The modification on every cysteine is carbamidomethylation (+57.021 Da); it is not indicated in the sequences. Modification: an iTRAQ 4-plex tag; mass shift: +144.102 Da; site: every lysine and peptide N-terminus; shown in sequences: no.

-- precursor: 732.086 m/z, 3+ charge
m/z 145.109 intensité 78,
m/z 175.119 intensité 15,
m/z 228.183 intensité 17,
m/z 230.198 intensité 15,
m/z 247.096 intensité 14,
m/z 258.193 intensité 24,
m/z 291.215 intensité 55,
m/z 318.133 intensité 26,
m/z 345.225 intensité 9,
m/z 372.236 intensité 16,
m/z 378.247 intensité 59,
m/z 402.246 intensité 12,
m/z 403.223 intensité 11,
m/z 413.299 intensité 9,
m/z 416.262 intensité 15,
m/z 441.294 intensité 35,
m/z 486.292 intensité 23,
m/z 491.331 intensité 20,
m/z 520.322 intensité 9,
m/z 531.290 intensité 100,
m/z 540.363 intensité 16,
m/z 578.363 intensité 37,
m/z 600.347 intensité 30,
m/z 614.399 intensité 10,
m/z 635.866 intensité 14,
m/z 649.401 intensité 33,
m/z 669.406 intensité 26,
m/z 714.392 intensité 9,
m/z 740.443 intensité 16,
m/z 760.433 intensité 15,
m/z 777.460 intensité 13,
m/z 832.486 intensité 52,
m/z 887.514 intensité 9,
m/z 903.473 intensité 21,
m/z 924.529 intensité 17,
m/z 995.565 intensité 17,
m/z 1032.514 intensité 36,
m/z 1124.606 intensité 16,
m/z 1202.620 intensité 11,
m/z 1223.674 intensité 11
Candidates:
1. ISADPAKVEAFQASLSK (prob. 0.99)
Modified residues: only the fixed ones | Molecular formula: C90[13C]9H164N23[15N]3O29 | Monoisotopic mass: 2193.2371 Da | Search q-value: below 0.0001 | From protein: Phosphoglycerate kinase 2 (Pgk2, P09041) | Species: Mus musculus | Order not fixed by the main ion series: P5-K7
Annotated peaks:
m/z 145.109 intensité 78 cleaved tag,
m/z 175.119 intensité 15 unknown,
m/z 228.183 intensité 17 unknown,
m/z 230.198 intensité 15 a1+,
m/z 247.096 intensité 14 unknown,
m/z 258.193 intensité 24 b1+,
m/z 291.215 intensité 55 y1+,
m/z 318.133 intensité 26 unknown,
m/z 345.225 intensité 9 b2+,
m/z 372.236 intensité 16 unknown,
m/z 378.247 intensité 59 y2+,
m/z 402.246 intensité 12 unknown,
m/z 403.223 intensité 11 unknown,
m/z 413.299 intensité 9 unknown,
m/z 416.262 intensité 15 b3+,
m/z 441.294 intensité 35 int PAK,
m/z 486.292 intensité 23 b7++,
m/z 491.331 intensité 20 y3+,
m/z 520.322 intensité 9 unknown,
m/z 531.290 intensité 100 b4+,
m/z 540.363 intensité 16 int PAKV,
m/z 578.363 intensité 37 y4+,
m/z 600.347 intensité 30 b9++,
m/z 614.399 intensité 10 unknown,
m/z 635.866 intensité 14 b10++,
m/z 649.401 intensité 33 y5+,
m/z 669.406 intensité 26 int PAKVE,
m/z 714.392 intensité 9 unknown,
m/z 740.443 intensité 16 int PAKVEA,
m/z 760.433 intensité 15 y6-NH3+,
m/z 777.460 intensité 13 y6+,
m/z 832.486 intensité 52 y13++,
m/z 887.514 intensité 9 unknown,
m/z 903.473 intensité 21 unknown,
m/z 924.529 intensité 17 y7+,
m/z 995.565 intensité 17 y8+,
m/z 1032.514 intensité 36 unknown,
m/z 1124.606 intensité 16 y9+,
m/z 1202.620 intensité 11 unknown,
m/z 1223.674 intensité 11 y10+

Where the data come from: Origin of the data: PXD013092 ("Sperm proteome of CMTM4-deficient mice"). Derived from Mus musculus. Experimental condition: material: sperm; itraq mix: Cmtm4 knockout and wild type. The proteins underwent trypsin digestion. Instrument = Q Exactive.